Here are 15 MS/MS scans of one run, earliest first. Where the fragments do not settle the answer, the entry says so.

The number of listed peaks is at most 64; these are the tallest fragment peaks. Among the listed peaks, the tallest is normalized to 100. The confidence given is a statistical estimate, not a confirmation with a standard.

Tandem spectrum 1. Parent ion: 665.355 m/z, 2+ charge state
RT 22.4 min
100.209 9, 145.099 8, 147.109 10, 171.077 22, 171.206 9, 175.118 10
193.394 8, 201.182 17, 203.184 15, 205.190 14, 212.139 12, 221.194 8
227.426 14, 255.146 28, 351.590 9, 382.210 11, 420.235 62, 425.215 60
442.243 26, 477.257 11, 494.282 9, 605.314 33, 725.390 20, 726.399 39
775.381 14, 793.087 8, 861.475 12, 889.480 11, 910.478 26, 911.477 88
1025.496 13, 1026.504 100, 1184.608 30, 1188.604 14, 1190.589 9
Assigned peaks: y1 (175.118), y2-NH3 (255.146), b1 (420.235), y4-NH3 (425.215), y4 (442.243), b2 (477.257), b3 (605.314), y7 (725.390), b5 (775.381), y9 (910.478)
Match: [iTRAQ8plex]-DGQP[Oxidation]GLP[Oxidation]GPR
Conf.: moderate
Alternative assignments: none

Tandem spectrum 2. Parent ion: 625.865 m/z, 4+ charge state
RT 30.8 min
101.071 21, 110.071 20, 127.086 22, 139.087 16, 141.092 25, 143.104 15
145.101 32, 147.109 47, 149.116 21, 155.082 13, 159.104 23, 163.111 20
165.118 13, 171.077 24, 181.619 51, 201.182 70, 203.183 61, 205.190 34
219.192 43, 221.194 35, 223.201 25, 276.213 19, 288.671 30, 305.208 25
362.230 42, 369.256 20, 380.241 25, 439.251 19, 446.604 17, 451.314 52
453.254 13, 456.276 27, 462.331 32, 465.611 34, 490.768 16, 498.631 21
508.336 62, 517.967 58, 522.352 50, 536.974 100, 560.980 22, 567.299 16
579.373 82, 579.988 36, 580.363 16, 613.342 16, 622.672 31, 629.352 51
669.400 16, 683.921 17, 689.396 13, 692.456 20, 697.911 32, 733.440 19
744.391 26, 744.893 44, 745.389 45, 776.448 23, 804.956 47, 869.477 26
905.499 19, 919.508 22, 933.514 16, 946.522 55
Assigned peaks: imm. Q (101.071), b2²⁺ (288.671), b6³⁺ (446.604), y1 (451.314), b5²⁺ (453.254), y2 (522.352), b8³⁺ (536.974), b9³⁺ (579.988), b10³⁺ (622.672), b6²⁺ (669.400), b8²⁺ (804.956), b9²⁺ (869.477), b5 (905.499), b10²⁺ (933.514)
Match: [iTRAQ8plex]-RDESLK[iTRAQ8plex]VD[Carbamidomethyl]EQLAK[iTRAQ8plex]
Conf.: low
Alternative assignments: [iTRAQ8plex]-RDESLK[iTRAQ8plex]VDE[Carbamidomethyl]QLAK[iTRAQ8plex] (very low); [iTRAQ8plex]-RDE[Carbamidomethyl]SLK[iTRAQ8plex]VDEQLAK[iTRAQ8plex] (very low)
Too few site-determining ions to place the modification firmly.

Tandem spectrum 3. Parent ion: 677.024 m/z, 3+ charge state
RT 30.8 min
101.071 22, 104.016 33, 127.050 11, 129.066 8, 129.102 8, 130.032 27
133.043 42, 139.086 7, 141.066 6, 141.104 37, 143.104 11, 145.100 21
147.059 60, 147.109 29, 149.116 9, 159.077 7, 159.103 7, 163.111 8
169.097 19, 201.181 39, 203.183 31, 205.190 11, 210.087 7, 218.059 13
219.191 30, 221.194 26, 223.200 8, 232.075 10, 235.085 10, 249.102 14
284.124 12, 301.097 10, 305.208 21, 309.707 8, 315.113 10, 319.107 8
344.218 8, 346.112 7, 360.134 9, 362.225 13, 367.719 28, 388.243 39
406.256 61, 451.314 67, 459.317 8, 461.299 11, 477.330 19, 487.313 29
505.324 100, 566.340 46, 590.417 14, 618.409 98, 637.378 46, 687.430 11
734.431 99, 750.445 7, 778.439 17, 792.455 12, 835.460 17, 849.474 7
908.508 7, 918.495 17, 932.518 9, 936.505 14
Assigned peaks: imm. Q (101.071), imm. C(cam) (133.043), GT-H2O internal (141.066), GT internal (159.077), PA internal (169.097), C[Carbamidomethyl]G internal (218.059), C[Propionamide]G internal (232.075), PAD internal (284.124), intact tag (305.208), GTC[Carbamidomethyl] internal (319.107), y4²⁺ (367.719), b1 (406.256), y1 (451.314), a2 (477.330), b2-H2O (487.313), b2 (505.324), y2 (566.340), a3 (590.417), b3 (618.409), y3 (637.378), y4 (734.431), b4 (792.455), b5 (849.474), b6-H2O (932.518)
Match: [iTRAQ8plex]-TVLC[Propionamide]GTC[Carbamidomethyl]GQPADK[iTRAQ8plex]
Conf.: high
Alternative assignments: none

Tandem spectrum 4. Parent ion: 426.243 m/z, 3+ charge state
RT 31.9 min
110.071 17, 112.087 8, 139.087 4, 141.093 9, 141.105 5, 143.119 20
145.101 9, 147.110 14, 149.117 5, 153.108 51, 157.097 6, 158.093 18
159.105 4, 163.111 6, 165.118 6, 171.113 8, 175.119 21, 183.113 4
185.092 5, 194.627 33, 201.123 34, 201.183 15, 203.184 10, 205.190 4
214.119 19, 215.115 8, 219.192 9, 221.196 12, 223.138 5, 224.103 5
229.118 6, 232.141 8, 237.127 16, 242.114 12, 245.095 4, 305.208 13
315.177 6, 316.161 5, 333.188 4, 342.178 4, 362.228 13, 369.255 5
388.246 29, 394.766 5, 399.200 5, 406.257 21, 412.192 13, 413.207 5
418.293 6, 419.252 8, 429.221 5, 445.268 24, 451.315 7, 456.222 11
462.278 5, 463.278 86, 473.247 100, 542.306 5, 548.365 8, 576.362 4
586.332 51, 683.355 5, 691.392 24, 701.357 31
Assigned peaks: imm. R-NH3 (112.087), GI-CO internal (143.119), T[Dehydrated]T-CO internal (157.097), y1-NH3 (158.093), GI internal (171.113), y1 (175.119), T[Dehydrated]T internal (185.092), ID-CO internal (201.123), y2-NH3 (215.115), GT[Dehydrated]T-H2O internal (224.103), ID internal (229.118), y2 (232.141), y5²⁺ (237.127), GT[Dehydrated]T internal (242.114), y3-H2O (315.177), y3-NH3 (316.161), y3 (333.188), y7-H2O²⁺ (342.178), y4-NH3 (399.200), b1 (406.257), b2-H2O (445.268), y5-NH3 (456.222), b2 (463.278), y5 (473.247), a3 (548.365), b3 (576.362), y6 (586.332), y7-H2O (683.355), b4 (691.392), y7 (701.357)
Match: [iTRAQ8plex]-TGIDLGT[Dehydrated]TGR
Conf.: moderate
Alternative assignments: [iTRAQ8plex]-TGIDLGTT[Dehydrated]GR (very low)
Too few site-determining ions to place the modification firmly.

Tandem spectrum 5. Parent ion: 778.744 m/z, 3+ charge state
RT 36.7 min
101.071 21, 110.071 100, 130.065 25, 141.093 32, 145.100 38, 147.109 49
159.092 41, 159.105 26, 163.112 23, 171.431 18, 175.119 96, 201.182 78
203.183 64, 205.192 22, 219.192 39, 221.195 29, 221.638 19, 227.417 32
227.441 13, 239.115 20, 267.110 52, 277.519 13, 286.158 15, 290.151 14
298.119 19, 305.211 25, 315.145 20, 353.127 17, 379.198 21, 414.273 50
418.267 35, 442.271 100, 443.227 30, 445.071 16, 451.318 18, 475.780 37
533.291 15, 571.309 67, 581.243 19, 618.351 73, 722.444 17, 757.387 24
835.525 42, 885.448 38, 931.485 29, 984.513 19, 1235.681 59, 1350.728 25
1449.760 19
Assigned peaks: imm. Q (101.071), imm. H (110.071), imm. W (159.092), y1 (175.119), b1²⁺ (221.638), b2²⁺ (286.158), y2 (290.151), intact tag (305.211), WQ internal (315.145), b3²⁺ (379.198), a1 (414.273), y4²⁺ (418.267), b1 (442.271), b4²⁺ (443.227), y5²⁺ (475.780), y6²⁺ (533.291), b2 (571.309), y8²⁺ (618.351), y3 (722.444), b3 (757.387), y4 (835.525), b4 (885.448), b5 (984.513), y8 (1235.681), y9 (1350.728), y10 (1449.760)
Match: [iTRAQ8plex]-HEWQVN[Deamidated]GLDDIK[iTRAQ8plex]DR
Conf.: high
Alternative assignments: none

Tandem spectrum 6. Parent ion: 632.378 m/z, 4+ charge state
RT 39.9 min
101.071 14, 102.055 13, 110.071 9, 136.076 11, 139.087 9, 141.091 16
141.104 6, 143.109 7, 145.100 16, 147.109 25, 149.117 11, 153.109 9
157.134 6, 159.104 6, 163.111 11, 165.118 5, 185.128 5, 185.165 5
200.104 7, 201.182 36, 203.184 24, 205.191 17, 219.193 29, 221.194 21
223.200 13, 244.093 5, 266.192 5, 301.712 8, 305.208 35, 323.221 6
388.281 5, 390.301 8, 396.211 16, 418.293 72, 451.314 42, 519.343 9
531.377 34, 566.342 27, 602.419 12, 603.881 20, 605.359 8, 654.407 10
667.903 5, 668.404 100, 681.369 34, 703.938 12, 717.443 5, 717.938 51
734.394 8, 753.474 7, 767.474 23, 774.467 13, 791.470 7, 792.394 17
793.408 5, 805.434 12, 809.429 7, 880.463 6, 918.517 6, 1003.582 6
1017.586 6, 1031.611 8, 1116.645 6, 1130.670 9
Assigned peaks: imm. Q (101.071), imm. E (102.055), IA-CO internal (157.134), IA internal (185.128), AQ internal (200.104), QN[Deamidated] internal (244.093), intact tag (305.208), a1 (390.301), y4-H2O²⁺ (396.211), b1 (418.293), y1 (451.314), b2 (531.377), y2 (566.342), b3 (602.419), b6²⁺ (603.881), b7²⁺ (668.404), y3 (681.369), b8²⁺ (717.938), GDK[iTRAQ8plex]E internal (734.394), b9²⁺ (767.474), b5 (774.467), y4-NH3 (792.394), y4 (809.429), y5 (880.463)
Match: [iTRAQ8plex]-IIAGDK[iTRAQ8plex]EVVIAQN[Deamidated]DK[iTRAQ8plex]
Conf.: very high
Alternative assignments: none

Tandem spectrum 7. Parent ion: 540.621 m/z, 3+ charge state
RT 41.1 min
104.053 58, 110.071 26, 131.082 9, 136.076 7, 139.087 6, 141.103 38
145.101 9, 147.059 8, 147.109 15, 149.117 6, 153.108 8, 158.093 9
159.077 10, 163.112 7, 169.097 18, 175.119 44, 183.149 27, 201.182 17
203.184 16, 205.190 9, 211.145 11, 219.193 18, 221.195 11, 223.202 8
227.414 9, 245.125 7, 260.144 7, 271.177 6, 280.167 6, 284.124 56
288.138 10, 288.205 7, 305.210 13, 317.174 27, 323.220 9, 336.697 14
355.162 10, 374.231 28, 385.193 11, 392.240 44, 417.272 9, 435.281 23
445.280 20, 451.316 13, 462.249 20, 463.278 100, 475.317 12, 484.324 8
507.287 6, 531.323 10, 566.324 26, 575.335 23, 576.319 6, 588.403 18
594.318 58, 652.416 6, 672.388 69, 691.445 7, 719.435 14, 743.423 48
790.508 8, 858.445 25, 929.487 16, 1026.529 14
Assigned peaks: imm. M (104.053), PA-CO internal (141.103), y1-NH3 (158.093), PA internal (169.097), y1 (175.119), PL-CO internal (183.149), PL internal (211.145), LC[Propionamide]-CO internal (260.144), y2-NH3 (271.177), PAD internal (284.124), LC[Propionamide] internal (288.138), y2 (288.205), y5²⁺ (336.697), PADA internal (355.162), PLC[Propionamide] internal (385.193), b1 (392.240), a2 (435.281), b2-H2O (445.280), y3 (462.249), b2 (463.278), a3 (566.324), y4 (575.335), b3-H2O (576.319), b3 (594.318), y5 (672.388), y6 (743.423), y7 (858.445), y8 (929.487), y9 (1026.529)
Match: [iTRAQ8plex]-SAMPADAPLC[Propionamide]LR
Conf.: high
Alternative assignments: none

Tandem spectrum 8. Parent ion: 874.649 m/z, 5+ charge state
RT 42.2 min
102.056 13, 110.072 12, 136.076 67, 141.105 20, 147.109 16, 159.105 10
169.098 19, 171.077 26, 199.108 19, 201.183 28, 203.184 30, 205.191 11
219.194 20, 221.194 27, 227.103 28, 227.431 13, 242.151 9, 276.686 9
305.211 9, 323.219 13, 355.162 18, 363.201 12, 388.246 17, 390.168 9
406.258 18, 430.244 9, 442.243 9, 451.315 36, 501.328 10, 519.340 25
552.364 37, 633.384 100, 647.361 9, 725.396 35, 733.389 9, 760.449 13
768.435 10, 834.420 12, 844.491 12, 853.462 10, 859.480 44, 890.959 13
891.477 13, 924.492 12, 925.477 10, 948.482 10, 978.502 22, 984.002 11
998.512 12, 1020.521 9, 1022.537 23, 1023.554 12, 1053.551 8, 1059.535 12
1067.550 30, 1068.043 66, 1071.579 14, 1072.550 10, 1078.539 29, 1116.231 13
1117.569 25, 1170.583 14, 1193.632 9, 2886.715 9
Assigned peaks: imm. E (102.056), imm. Y (136.076), PA internal (169.098), PE-CO internal (199.108), PE internal (227.103), y2²⁺ (276.686), intact tag (305.211), PAAD internal (355.162), b1 (406.258), y1 (451.315), b2-H2O (501.328), b2 (519.340), y2 (552.364), b3 (633.384), y10²⁺ (733.389), y4 (768.435), y12²⁺ (834.420), b5 (859.480), y13²⁺ (890.959), y14²⁺ (948.482), y15²⁺ (984.002), y6 (998.512), b6 (1022.537), y17-NH3²⁺ (1059.535), y17²⁺ (1068.043), y18²⁺ (1117.569)
Match: [iTRAQ8plex]-TLNPEYLGQDGVQREEVPAADLSDRVPDTESETK[iTRAQ8plex] as its M+2 isotope
Conf.: high
Alternative assignments: none

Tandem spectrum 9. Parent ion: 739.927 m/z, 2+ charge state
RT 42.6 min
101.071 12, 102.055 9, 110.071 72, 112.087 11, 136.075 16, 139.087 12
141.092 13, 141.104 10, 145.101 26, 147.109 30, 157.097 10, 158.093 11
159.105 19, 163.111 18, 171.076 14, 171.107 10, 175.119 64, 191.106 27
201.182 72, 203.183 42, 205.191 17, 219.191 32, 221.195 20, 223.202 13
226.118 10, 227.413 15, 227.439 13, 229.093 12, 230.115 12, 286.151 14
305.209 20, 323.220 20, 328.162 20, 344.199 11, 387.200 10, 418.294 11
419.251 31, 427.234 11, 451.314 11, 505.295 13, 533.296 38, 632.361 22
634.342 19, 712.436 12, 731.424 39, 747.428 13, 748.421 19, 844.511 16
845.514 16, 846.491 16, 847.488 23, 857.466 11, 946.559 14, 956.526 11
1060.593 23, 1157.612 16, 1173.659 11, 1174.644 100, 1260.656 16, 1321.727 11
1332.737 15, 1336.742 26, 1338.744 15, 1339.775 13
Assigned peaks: imm. Q (101.071), imm. R-NH3 (112.087), y1-NH3 (158.093), y1 (175.119), y2-NH3 (286.151), intact tag (305.209), VLM internal (344.199), y3-NH3 (387.200), b1 (419.251), a2 (505.295), b2 (533.296), b3 (632.361), y5 (634.342), b4 (731.424), y6 (747.428), b5 (844.511), b5 iso1 (845.514), y7 (846.491), y7 iso1 (847.488)
Match: [iTRAQ8plex]-NNVVLMVTQR as its M+1 isotope
Conf.: very high
Alternative assignments: none

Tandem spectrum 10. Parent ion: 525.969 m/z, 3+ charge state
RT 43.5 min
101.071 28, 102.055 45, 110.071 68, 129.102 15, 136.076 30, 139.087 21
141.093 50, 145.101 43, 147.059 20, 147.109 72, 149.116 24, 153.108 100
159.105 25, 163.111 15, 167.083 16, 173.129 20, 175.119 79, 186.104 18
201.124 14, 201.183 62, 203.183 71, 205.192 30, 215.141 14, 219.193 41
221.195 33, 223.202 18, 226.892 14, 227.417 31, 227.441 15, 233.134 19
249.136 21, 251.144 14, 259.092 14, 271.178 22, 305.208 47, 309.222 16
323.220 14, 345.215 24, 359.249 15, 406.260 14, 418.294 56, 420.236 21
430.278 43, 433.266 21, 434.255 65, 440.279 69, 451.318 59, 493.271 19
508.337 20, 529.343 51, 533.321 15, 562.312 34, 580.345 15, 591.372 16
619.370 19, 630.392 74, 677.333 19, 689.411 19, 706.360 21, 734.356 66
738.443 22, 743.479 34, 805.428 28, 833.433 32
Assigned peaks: imm. Q (101.071), imm. E (102.055), y1 (175.119), y2-NH3 (271.178), a1 (406.260), y4 (430.278), b1 (434.255), y5 (529.343), b2 (562.312), y6 (630.392), b3 (677.333), b4 (734.356), y7 (743.479), b5 (833.433)
Match: [iTRAQ8plex]-EQN[Deamidated]GVLTVAALR
Conf.: very high
Alternative assignments: none

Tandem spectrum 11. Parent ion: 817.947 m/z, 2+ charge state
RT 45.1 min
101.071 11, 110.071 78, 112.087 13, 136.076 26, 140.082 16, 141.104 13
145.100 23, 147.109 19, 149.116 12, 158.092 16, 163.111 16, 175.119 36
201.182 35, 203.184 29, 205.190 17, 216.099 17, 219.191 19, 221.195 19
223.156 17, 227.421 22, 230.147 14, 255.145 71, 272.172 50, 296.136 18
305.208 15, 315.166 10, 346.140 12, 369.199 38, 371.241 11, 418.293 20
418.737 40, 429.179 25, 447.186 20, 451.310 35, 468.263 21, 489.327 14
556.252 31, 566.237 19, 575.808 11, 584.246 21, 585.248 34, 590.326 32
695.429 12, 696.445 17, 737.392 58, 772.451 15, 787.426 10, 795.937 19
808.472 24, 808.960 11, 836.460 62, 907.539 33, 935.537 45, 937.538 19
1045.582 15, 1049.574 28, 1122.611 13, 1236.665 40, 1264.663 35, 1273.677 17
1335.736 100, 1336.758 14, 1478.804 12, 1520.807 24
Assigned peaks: imm. R-NH3 (112.087), y1-NH3 (158.092), y1 (175.119), y2-NH3 (255.145), y2 (272.172), VNT internal (315.166), y3 (371.241), y4-NH3 (468.263), b2 (590.326), b3 (737.392), a4 (808.472), precursor-H2O²⁺ (808.960), b4 (836.460), a5 (907.539), b5 (935.537), y9 (1045.582), b6 (1049.574), a8 (1236.665), b8 (1264.663)
Match: [iTRAQ8plex]-PM[Carbamidomethyl]FVVNTNVPR
Conf.: moderate
Alternative assignments: none

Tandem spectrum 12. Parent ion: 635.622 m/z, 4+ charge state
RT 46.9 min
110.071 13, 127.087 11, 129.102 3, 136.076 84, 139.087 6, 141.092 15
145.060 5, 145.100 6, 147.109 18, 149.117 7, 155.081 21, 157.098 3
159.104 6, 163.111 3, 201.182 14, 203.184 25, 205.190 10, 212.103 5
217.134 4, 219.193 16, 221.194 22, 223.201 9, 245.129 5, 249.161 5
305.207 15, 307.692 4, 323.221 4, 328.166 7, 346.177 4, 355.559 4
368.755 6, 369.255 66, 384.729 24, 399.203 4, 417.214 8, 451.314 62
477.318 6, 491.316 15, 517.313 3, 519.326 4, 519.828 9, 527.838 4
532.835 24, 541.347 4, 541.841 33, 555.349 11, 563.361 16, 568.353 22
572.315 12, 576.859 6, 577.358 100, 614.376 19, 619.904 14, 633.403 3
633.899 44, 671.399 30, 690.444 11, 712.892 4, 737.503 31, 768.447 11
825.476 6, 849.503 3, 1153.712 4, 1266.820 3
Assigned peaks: GP-CO internal (127.087), imm. Y (136.076), GP internal (155.081), GPG internal (212.103), PF internal (245.129), y2²⁺ (307.692), b1²⁺ (369.255), y4²⁺ (384.729), y1 (451.314), b3²⁺ (491.316), b4-H2O²⁺ (532.835), b4²⁺ (541.841), b5-H2O²⁺ (568.353), b5²⁺ (577.358), y2 (614.376), b6²⁺ (633.899), y3 (671.399), b7²⁺ (690.444), b1 (737.503), y4 (768.447), y5 (825.476), b5 (1153.712)
Match: [iTRAQ8plex]-K[iTRAQ8plex]PFTAILYGN[Deamidated]GPGYK[iTRAQ8plex]
Conf.: moderate
Alternative assignments: [iTRAQ8plex]-K[iTRAQ8plex]PFTAILYGNGPGYK[iTRAQ8plex] as its M+1 isotope (very low)
A deamidated peptide is hard to tell from a heavier isotope of the unmodified one.

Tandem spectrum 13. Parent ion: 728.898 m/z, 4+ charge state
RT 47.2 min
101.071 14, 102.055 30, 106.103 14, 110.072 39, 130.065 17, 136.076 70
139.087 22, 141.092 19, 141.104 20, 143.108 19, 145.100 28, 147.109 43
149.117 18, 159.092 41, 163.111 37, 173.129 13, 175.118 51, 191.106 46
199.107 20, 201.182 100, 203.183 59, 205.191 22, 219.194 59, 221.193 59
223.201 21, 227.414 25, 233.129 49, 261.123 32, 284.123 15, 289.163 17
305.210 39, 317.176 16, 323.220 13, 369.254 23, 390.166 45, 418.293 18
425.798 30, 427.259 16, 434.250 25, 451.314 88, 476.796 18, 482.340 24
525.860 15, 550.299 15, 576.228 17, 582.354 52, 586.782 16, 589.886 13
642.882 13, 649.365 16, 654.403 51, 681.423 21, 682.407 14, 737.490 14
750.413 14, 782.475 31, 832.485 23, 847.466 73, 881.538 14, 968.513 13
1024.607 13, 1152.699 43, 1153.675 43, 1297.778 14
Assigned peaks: imm. Q (101.071), imm. E (102.055), y1 (175.118), intact tag (305.210), b1²⁺ (369.254), b2²⁺ (425.798), b3²⁺ (482.340), b4²⁺ (525.860), y4 (550.299), b5²⁺ (589.886), y5 (649.365), b6²⁺ (654.403), y6 (750.413), b10²⁺ (832.485), y7 (847.466)
Match: [iTRAQ8plex]-K[iTRAQ8plex]LLSQEPSN[Deamidated]GISSDPTVFLDR
Conf.: high
Alternative assignments: none

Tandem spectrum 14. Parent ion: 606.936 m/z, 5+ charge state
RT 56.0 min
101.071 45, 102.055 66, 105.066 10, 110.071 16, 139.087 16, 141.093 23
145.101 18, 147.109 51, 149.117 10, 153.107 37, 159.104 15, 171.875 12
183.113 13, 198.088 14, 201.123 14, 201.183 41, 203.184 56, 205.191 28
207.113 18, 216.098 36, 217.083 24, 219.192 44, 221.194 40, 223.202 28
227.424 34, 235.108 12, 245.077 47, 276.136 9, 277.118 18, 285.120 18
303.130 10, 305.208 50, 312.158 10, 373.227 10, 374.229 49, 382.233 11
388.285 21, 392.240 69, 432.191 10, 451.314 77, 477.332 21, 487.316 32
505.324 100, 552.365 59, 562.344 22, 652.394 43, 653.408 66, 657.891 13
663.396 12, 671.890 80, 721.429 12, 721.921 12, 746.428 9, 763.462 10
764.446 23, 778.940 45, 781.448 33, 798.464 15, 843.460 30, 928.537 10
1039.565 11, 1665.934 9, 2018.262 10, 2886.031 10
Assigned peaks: imm. Q (101.071), imm. E (102.055), SQS-H2O internal (285.120), SQS internal (303.130), y4-H2O²⁺ (382.233), b1 (392.240), y1 (451.314), a2 (477.332), b2-H2O (487.316), b2 (505.324), y2 (552.365), b3 (652.394), y3 (653.408), b6²⁺ (671.890), b7²⁺ (721.429), y4-H2O (763.462), y4-NH3 (764.446), b8²⁺ (778.940), b4 (781.448), b9²⁺ (843.460), y5 (928.537)
Match: [iTRAQ8plex]-SLFEK[iTRAQ8plex]EVDELSQSFQTTK[iTRAQ8plex] as its M+2 isotope
Conf.: high
Alternative assignments: none

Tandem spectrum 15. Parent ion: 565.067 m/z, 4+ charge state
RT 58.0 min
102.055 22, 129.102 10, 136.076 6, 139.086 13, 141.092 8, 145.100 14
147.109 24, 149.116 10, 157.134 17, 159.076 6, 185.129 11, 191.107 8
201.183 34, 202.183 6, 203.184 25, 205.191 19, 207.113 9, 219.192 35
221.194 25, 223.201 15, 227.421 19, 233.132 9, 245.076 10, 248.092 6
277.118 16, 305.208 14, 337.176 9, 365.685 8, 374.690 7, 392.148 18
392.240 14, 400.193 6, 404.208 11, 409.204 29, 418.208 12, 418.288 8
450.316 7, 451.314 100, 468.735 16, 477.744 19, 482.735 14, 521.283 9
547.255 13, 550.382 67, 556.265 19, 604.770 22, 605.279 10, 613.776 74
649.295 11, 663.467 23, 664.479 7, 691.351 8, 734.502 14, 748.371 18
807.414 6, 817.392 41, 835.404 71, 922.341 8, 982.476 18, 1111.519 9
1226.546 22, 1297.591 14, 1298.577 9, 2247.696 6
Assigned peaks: imm. E (102.055), intact tag (305.208), b1 (392.240), y1 (451.314), b2 (521.283), y2 (550.382), y3 (663.467), b4 (691.351), y4 (734.502), b5 (748.371), a6 (807.414), b6-H2O (817.392), b6 (835.404), b7 (982.476), b8 (1111.519), b9 (1226.546)
Match: [iTRAQ8plex]-SET[Dehydrated]SGSFEDALLAIVK[iTRAQ8plex]
Conf.: low
Alternative assignments: [iTRAQ8plex]-SETS[Dehydrated]GSFEDALLAIVK[iTRAQ8plex] (very low)
Too few site-determining ions to place the modification firmly.

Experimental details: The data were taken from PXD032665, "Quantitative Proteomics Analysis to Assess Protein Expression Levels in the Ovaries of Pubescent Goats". The sample material stems from Capra hircus. enzyme=trypsin. Spectra were acquired on Q Exactive HF.